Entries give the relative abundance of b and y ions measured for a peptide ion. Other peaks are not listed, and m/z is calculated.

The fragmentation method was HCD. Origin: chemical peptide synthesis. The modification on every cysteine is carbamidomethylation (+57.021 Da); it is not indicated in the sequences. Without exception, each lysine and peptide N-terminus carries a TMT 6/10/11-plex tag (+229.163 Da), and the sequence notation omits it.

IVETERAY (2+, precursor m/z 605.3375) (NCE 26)
182.081/220 "y1"
253.118/140 "y2"
343.254/450 "b1"
409.219/360 "y3"
442.323/210 "b2"
479.282/999 "b6 2+"
514.801/420 "b7 2+"
571.365/519 "b3"
639.310/490 "y5"
672.413/180 "b4"
768.352/180 "y6"
801.456/410 "b5"
867.421/749 "y7"

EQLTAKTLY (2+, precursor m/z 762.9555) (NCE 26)
359.213/220 "b1"
487.271/160 "b2"
565.353/300 "b6 2+"
600.355/150 "b3"
615.877/380 "b7 2+"
672.419/999 "b8 2+"
701.403/140 "b4"
753.471/110 "y4"
772.440/80 "b5"
824.508/110 "y5"
925.556/210 "y6"
1038.640/130 "y7"
1166.698/160 "y8"

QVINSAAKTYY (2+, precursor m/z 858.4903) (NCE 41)
358.229/999 "b1"
457.297/579 "b2"
570.381/260 "b3"
635.898/90 "b8 2+"
684.424/250 "b4"
686.422/40 "b9 2+"
771.456/200 "b5"
803.450/150 "y4"
842.493/200 "b6"
874.487/120 "y5"
913.530/180 "b7"
945.524/80 "y6"
1032.556/90 "y7"
1146.599/90 "y8"
1259.683/60 "y9"
1358.752/30 "y10"

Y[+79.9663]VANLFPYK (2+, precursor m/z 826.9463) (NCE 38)
376.276/450 "y1"
473.200/380 "b1"
539.339/80 "y2"
572.268/180 "b2"
636.392/999 "y3"
643.305/140 "b3"
757.348/350 "b4"
783.460/240 "y4"
870.432/270 "b5"
896.544/50 "y5"
1010.587/50 "y6"
1017.501/210 "b6"
1081.624/50 "y7"
1180.693/30 "y8"
1277.617/10 "b8"

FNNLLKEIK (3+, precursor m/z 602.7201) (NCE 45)
376.276/869 "y1"
377.239/440 "b1"
488.334/120 "y4 2+"
489.360/559 "y2"
491.282/509 "b2"
544.876/90 "y5 2+"
594.879/160 "b6 2+"
601.418/120 "y6 2+"
605.324/999 "b3"
618.402/509 "y3"
658.439/40 "y7 2+"
659.400/220 "b7 2+"
715.461/90 "y8 2+"
718.409/779 "b4"
831.493/490 "b5"
975.660/110 "y4"
1088.744/80 "y5"